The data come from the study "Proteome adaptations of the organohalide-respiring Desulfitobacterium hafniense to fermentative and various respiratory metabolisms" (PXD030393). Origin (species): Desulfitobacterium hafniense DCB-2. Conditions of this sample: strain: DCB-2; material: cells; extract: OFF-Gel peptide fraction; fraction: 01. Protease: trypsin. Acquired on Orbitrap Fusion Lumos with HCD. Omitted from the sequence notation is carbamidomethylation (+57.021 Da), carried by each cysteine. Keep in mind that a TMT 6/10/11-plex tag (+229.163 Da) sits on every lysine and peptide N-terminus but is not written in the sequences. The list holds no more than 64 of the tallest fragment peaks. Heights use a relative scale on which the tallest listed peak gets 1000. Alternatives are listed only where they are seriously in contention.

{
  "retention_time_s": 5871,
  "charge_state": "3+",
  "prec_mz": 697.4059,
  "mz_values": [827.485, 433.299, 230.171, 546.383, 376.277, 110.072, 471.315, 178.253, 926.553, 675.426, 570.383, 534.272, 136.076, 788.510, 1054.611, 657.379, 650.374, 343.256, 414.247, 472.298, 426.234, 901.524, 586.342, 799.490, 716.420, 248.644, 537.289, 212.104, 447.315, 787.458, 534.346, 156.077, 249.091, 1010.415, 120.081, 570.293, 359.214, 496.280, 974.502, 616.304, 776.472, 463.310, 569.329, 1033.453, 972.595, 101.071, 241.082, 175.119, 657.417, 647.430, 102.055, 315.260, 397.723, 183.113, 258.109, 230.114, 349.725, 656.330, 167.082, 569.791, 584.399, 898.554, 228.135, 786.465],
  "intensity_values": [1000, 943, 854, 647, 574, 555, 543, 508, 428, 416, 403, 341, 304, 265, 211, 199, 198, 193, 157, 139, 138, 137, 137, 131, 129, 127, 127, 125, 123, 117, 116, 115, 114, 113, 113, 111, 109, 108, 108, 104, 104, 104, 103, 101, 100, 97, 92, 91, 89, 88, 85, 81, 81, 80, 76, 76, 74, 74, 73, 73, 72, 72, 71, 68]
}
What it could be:
1. IQVQEVQTM[Oxidation]LELGK (prob. 99%)
Monoisotopic mass: 2089.1859 Da; Share of listed intensity explained: 57%; Source protein: Ribosomal protein L7AE family protein (Dhaf_0416, B8G1W0); Position in protein: 54-67; Observed mass: 2089.196 Da; Order taken from the database: Q4-E5, T8-M9
Ions assigned:
mz,ion
827.485,b5
433.299,y2
230.171,tag ion
546.383,y3
376.277,y1
471.315,b2
926.553,b6
675.426,y4
570.383,b3
788.510,y5
1054.611,b7
343.256,b1
799.490,a5
212.104,int(QT-H2O)
249.091,int(TM[Oxidation])
972.595,y7-CH4SO
101.071,immonium Q
657.417,y4-H2O
102.055,immonium E
315.260,a1
258.109,int(QE)
230.114,int(QT)
898.554,a6
228.135,int(QV)